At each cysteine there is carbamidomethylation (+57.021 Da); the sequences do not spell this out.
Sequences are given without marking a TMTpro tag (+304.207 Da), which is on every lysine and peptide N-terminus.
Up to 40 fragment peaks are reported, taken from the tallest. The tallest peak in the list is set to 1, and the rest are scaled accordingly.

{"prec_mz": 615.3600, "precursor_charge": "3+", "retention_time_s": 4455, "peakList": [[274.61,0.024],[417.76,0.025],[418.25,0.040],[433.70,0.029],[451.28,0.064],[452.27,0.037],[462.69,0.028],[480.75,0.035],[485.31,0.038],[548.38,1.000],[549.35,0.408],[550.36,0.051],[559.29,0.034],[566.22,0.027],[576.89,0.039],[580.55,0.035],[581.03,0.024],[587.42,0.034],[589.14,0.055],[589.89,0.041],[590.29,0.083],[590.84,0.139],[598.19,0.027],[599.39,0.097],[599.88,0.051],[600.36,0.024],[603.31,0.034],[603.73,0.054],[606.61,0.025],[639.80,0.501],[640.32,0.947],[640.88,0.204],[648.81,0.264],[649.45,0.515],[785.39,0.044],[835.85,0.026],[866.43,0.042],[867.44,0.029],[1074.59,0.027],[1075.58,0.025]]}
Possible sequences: {"ATYDIEVTVPK": "70%", "something else": "30%"}
Annotated peaks: [(274.61, "y2++"), (451.28, "y1"), (548.38, "y2"), (549.35, "y2 iso1"), (590.29, "b8-H2O++"), (599.39, "b8++"), (639.80, "b9-H2O++"), (640.32, "b3"), (648.81, "b9++")]

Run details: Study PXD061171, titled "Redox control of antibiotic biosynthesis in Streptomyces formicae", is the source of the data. The sample was obtained from Streptomyces formicae. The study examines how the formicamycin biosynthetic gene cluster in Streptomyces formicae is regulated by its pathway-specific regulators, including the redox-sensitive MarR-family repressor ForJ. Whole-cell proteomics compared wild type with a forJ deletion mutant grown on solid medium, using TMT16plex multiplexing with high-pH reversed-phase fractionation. Experimental condition: material: whole-cell biomass; medium: SFM agar; time: 5 days growth. Proteolysis: trypsin. Which instrument and fragmentation? Orbitrap Eclipse and CID. Expect fragment mass errors of up to 0.5 m/z.